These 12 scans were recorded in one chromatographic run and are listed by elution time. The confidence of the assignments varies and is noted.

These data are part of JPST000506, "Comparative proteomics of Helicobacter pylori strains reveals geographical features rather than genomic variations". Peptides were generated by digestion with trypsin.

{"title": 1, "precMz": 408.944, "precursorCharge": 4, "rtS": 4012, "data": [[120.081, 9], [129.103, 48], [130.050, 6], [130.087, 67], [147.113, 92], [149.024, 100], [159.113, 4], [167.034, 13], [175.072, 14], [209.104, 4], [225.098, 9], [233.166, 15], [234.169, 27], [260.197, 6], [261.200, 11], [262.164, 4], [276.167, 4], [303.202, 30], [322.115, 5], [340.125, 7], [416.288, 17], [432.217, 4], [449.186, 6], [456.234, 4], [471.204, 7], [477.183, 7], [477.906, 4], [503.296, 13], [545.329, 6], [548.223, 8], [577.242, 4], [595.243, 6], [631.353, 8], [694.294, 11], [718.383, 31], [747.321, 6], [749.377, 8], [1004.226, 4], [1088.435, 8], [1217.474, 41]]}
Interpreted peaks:
mz,ion
147.113,y1+
303.202,y3+
416.288,y4+
545.329,y5+
340.125,b3+
477.183,b4+
548.223,b5+
747.321,b7+
471.204,b9++
1088.435,b10+
1217.474,b11+
694.294,b13++
129.103,y1-H2O+
130.087,y1-NH3+
322.115,b3-H2O+
175.072,a2+
449.186,a4+
209.104,internal-HA
225.098,internal-SH
Best candidate: DSHHAAQHGM(+15.99)ELGVK
Confidence: 0.99
Formula: C67H105N23O23S; Order taken from the database: D1-H3, A6-Q7, H8-G9

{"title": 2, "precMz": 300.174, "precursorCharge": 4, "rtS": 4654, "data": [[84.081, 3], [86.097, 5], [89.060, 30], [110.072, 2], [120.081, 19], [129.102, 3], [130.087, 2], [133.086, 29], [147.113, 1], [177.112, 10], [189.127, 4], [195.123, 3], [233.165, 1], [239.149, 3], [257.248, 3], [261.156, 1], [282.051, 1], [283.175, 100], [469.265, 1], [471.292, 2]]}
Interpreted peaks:
mz,ion
147.113,y1+
471.292,y4+
261.156,b2+
469.265,b8++
129.102,y1-H2O+
130.087,y1-NH3+
233.165,a2+
84.081,K-NH3 immonium
86.097,L/I immonium
110.072,H immonium
120.081,F immonium
Best candidate: FLSNHKPINK
Confidence: 0.90
Formula: C55H88N16O14; Order taken from the database: F1-L2, S3-K6, P7-I8

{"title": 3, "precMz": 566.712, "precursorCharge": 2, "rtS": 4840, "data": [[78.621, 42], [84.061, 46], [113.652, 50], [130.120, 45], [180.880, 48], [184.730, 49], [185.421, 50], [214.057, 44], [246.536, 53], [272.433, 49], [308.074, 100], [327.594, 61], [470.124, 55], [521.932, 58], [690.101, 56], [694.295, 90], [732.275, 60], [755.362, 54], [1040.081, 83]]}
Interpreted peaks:
mz,ion
694.295,y6+
308.074,b2+
Best candidate: M(+15.99)C(+57.02)MVEM(+15.99)DGK
Confidence: 0.80
Not ruled out: M(+15.99)C(+57.02)M(+15.99)VEMDGK 0.10

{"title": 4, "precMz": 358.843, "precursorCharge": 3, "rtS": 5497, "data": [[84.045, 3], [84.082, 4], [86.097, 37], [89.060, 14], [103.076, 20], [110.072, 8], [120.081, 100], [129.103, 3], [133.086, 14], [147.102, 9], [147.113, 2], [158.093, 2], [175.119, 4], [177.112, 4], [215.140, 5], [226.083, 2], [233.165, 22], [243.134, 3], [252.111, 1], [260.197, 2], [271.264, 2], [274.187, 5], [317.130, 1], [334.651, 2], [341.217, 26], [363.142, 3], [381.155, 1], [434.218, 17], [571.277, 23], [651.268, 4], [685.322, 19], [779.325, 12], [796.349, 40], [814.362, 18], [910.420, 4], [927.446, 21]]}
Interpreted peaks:
mz,ion
175.119,y1+
274.187,y2+
434.218,y3+
571.277,y4+
685.322,y5+
814.362,y6+
927.446,y7+
158.093,y1-NH3+
334.651,y5-NH3++
796.349,y6-H2O+
910.420,y7-NH3+
233.165,a2+
215.140,internal-IE-CO
243.134,internal-IE
252.111,internal-NH
84.045,E-H2O immonium
86.097,L/I immonium
110.072,H immonium
120.081,F immonium
Best candidate: FIENHC(+57.02)VR
Confidence: 0.99
Formula: C46H71N15O13S; Order taken from the database: none

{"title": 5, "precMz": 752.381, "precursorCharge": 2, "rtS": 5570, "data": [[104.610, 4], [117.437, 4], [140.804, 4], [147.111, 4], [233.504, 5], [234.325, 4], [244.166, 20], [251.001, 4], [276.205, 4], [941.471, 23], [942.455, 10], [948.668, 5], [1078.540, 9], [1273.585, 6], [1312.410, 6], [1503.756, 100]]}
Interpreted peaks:
mz,ion
147.111,y1+
244.166,y2+
941.471,y8+
1078.540,y9+
1503.756,precursor+
Best candidate: NPLTHPQTNEQPK
Confidence: 0.90
Formula: C64H102N20O22; Order taken from the database: N1-T4, P6-Q11

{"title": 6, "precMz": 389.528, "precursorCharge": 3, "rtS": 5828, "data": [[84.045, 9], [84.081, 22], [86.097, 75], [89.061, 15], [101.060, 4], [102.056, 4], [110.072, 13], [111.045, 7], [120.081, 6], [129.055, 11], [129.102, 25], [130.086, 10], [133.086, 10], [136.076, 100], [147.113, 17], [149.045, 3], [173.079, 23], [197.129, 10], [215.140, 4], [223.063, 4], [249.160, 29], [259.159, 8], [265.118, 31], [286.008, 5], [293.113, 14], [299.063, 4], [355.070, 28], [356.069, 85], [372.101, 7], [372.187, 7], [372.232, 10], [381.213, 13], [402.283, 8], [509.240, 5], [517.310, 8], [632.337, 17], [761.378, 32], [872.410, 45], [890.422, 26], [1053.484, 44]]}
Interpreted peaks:
mz,ion
147.113,y1+
402.283,y3+
517.310,y4+
259.159,y4++
632.337,y5+
761.378,y6+
890.422,y7+
1053.484,y8+
129.102,y1-H2O+
130.086,y1-NH3+
372.187,y6-H2O++
872.410,y7-H2O+
249.160,a2+
265.118,internal-YE-CO
293.113,internal-YE
84.045,E-H2O immonium
84.081,K-NH3 immonium
86.097,L/I immonium
102.056,E immonium
136.076,Y immonium
Best candidate: LYEEDDRVK
Confidence: 0.99
Formula: C50H79N13O19; Order taken from the database: R7-V8

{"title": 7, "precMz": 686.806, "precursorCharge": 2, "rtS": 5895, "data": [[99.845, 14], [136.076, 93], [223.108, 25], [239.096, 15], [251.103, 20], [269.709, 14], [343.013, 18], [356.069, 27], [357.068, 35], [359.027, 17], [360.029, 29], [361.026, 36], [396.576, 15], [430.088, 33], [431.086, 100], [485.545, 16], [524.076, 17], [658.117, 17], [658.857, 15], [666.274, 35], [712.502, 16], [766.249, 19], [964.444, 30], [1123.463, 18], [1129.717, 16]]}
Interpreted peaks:
mz,ion
666.274,y5+
964.444,y9+
251.103,b2+
223.108,a2+
136.076,Y immonium
Best candidate: YSGTGGAIM(+15.99)QEDK
Confidence: 0.90
Formula: C56H89N15O23S; Order taken from the database: Y1-S2, G3-T4, G5-I8, M9-K13

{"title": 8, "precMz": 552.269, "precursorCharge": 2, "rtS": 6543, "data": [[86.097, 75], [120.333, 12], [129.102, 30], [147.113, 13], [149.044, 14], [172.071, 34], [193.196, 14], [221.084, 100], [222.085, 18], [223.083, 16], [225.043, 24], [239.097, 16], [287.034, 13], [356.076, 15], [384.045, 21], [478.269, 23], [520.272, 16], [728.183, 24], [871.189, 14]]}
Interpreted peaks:
mz,ion
147.113,y1+
478.269,y4+
172.071,b2+
129.102,y1-H2O+
520.272,precursor-CH4SO++
86.097,L/I immonium
Best candidate: GNIGHM(+15.99)PSFK
Confidence: 0.90
Formula: C48H74N14O14S; Order taken from the database: G1-N2, I3-M6, P7-F9

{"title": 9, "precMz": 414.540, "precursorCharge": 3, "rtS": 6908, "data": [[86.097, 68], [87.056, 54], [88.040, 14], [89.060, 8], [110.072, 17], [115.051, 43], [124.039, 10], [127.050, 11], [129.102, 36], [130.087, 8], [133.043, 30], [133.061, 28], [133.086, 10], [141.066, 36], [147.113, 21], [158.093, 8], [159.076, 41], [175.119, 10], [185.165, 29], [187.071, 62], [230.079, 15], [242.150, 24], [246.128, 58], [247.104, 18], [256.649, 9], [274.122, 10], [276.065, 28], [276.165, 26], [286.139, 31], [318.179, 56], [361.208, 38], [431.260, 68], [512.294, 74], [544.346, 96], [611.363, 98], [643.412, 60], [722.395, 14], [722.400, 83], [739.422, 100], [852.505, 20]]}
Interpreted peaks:
mz,ion
175.119,y1+
276.165,y2+
512.294,y4+
256.649,y4++
611.363,y5+
739.422,y6+
852.505,y7+
115.051,b2+
230.079,b3+
158.093,y1-NH3+
722.395,y6-NH3+
361.208,y6-H2O++
87.056,a2+
242.150,internal-IQ
246.128,internal-C(+57.02)I-CO
274.122,internal-C(+57.02)I
276.065,internal-DC(+57.02)
86.097,L/I immonium
88.040,D immonium
110.072,H immonium
133.043,C(cam) immonium
Best candidate: GGDC(+57.02)IQVVHTR
Confidence: 0.99
Formula: C50H84N18O17S; Order taken from the database: V8-H9

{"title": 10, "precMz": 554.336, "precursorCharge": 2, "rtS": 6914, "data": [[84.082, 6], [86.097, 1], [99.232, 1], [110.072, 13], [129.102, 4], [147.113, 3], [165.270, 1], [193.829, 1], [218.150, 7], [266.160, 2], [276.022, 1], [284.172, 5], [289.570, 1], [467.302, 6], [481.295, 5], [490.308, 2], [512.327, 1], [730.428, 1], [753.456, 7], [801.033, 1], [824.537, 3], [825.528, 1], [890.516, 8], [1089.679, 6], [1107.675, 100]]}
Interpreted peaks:
mz,ion
147.113,y1+
218.150,y2+
512.327,b4+
753.456,b6+
890.516,b7+
129.102,y1-H2O+
84.082,K-NH3 immonium
86.097,L/I immonium
110.072,H immonium
Best candidate: RLLEQIHAK
Confidence: 0.98
Formula: C49H86N16O13; Order taken from the database: R1-E4, Q5-I6

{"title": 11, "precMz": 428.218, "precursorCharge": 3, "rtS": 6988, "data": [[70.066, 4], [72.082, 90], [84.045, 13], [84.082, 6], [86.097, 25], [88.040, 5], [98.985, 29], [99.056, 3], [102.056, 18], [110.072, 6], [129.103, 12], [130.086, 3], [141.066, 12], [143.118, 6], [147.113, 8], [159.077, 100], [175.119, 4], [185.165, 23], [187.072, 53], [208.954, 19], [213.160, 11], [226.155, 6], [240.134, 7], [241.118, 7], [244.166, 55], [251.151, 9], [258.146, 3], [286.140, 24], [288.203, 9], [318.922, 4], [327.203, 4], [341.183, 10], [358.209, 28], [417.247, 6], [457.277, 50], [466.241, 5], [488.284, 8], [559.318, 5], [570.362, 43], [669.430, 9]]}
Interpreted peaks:
mz,ion
175.119,y1+
288.203,y2+
417.247,y3+
488.284,y4+
559.318,y5+
251.151,b2+
466.241,b4+
84.045,E-H2O immonium
86.097,L/I immonium
102.056,E immonium
110.072,H immonium
Best candidate: HLTNEEAAEIR
Confidence: 0.90
Formula: C53H87N17O20; Order taken from the database: H1-L2, T3-N4
Looks chimeric with: DAVLVNPK (2+), giving y1+ 147.113, b2+ 187.072, y2+ 244.166, b3+ 286.140, y3+ 358.209, y4+ 457.277, y5+ 570.362, y6+ 669.430

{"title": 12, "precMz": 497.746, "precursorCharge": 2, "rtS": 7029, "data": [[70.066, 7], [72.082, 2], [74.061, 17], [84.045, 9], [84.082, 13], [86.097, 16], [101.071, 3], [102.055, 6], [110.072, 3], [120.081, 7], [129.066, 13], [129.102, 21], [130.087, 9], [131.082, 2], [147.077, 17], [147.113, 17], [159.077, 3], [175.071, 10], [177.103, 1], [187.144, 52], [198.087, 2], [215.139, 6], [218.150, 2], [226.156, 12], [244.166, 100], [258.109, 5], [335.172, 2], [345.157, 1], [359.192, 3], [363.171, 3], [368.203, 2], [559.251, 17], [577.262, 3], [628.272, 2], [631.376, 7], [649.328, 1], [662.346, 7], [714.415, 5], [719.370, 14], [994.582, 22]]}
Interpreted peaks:
mz,ion
147.113,y1+
244.166,y2+
359.192,y3+
662.346,y6+
719.370,y7+
175.071,b2+
129.102,y1-H2O+
130.087,y1-NH3+
226.156,y2-H2O+
258.109,b3-H2O+
147.077,a2+
131.082,internal-TG-CO
159.077,internal-TG
70.066,P immonium
72.082,V immonium
74.061,T immonium
84.082,K-NH3 immonium
120.081,F immonium
Best candidate: SSTGGFVDPK
Confidence: 0.99
Formula: C43H67N11O16; Order taken from the database: G5-V7